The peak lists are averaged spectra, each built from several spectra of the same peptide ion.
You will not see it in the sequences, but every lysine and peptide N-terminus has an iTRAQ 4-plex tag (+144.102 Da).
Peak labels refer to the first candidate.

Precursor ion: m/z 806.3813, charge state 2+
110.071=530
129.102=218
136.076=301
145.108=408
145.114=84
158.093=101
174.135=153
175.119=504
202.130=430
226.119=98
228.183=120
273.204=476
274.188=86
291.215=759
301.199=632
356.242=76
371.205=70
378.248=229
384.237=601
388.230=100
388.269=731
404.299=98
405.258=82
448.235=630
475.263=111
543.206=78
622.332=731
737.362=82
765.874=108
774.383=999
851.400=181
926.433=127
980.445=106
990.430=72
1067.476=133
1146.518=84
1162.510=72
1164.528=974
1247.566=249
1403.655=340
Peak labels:
774.383	parent-CH4SO(2+)
1164.528	y10
622.332	y5
301.199	b2
448.235	b3
384.237	b3-CH4SO
175.119	y1
273.204	a2
202.130	b1
145.108	whole tag
1247.566	y11-CH4SO
851.400	y7
174.135	a1
1067.476	y9
926.433	b8-CH4SO
475.263	y4
980.445	y8
158.093	y1-NH3
388.230	y3
274.188	y2
1146.518	y10-H2O
737.362	y6
543.206	PSEND internal
990.430	b8
371.205	y3-NH3
Suggested sequence: GVM[Oxidation]PSENDFSNVR 99%
Modified residues: oxidation on M3
Calculated monoisotopic mass: 1610.7481 Da
Bonds covered: 12 of 12

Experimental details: Source organism: Plasmodium falciparum. Tandem mass spectra were obtained by HCD.